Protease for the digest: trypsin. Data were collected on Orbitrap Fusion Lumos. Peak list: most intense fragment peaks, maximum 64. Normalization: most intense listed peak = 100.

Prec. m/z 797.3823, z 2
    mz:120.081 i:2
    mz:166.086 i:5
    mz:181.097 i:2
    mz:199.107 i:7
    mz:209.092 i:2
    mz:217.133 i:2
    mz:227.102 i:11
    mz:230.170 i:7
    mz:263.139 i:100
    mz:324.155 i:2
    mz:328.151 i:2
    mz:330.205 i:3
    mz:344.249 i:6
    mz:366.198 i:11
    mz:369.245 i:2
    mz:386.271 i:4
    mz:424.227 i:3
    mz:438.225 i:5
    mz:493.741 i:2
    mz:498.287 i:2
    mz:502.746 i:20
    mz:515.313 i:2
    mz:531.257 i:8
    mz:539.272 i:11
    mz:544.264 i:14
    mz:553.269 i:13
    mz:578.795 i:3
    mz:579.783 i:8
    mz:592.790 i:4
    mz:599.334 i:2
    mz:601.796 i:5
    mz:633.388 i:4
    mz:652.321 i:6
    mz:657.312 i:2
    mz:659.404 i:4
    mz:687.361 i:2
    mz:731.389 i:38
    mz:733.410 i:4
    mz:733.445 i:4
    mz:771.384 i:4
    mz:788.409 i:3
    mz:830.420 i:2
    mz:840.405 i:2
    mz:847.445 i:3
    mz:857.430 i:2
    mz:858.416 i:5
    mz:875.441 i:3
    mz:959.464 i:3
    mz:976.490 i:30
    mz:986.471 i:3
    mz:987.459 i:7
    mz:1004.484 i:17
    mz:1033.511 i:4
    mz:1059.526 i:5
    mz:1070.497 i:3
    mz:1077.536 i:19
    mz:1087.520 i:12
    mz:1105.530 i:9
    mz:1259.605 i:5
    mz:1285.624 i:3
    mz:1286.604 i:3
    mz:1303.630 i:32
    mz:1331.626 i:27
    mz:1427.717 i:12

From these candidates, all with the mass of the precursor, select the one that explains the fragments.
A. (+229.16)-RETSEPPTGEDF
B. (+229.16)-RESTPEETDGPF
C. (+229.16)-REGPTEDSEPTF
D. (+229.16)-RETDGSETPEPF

D, which is (+229.16)-RETDGSETPEPF.

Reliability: 0.99
Matched peaks: 166.086 (y1), 263.139 (y2), 386.271 (b1), 515.313 (b2), 731.389 (b4), 788.409 (b5), 875.441 (b6), 438.225 (b6++), 1004.484 (b7), 502.746 (b7++), 1105.530 (b8), 553.269 (b8++), 601.796 (b9++), 1331.626 (b10), 498.287 (b2-NH3), 599.334 (b3-NH3), 771.384 (b5-NH3), 857.430 (b6-H2O), 858.416 (b6-NH3), 986.471 (b7-H2O), 987.459 (b7-NH3), 493.741 (b7-H2O++), 1087.520 (b8-H2O), 544.264 (b8-H2O++), 592.790 (b9-H2O++), 657.312 (b10-H2O++), 847.445 (a6), 976.490 (a7), 1077.536 (a8), 1303.630 (a10), 181.097 (int(TP-H2O)), 199.107 (int(TP)), 209.092 (int(PE-H2O)), 227.102 (int(PE)), 324.155 (int(PEP)), 328.151 (int(ETP)), 120.081 (imm(F)), 230.170 (cleaved tag)